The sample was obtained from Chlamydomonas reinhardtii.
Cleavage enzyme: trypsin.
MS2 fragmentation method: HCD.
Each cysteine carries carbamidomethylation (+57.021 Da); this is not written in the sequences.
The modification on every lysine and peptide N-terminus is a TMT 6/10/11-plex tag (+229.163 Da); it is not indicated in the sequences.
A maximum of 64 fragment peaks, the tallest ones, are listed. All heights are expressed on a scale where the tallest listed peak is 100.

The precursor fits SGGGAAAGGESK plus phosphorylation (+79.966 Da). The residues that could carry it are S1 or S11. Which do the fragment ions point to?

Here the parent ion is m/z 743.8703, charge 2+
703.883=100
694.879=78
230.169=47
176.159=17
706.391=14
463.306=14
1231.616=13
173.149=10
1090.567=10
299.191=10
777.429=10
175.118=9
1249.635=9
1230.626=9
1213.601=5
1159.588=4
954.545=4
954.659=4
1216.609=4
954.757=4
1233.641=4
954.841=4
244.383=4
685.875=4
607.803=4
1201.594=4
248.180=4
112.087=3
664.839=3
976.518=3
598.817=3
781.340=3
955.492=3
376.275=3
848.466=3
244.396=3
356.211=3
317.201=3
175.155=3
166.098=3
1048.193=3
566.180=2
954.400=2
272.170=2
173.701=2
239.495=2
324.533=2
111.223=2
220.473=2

Result: site S1, S(ph)GGGAAAGGESK. Supporting ion data: y(2) at 463.306, y(5) at 706.391 and y(11) at 1090.567. Fit: S1, not S11.

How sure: 99%
Peaks accounted for:
694.879 parent-98^2
230.169 cleaved tag
706.391 y(5)
463.306 y(2)
1090.567 y(11)
777.429 y(6)
976.518 y(9)
781.340 b(7)
376.275 y(1)
848.466 y(7)
356.211 b(2)-98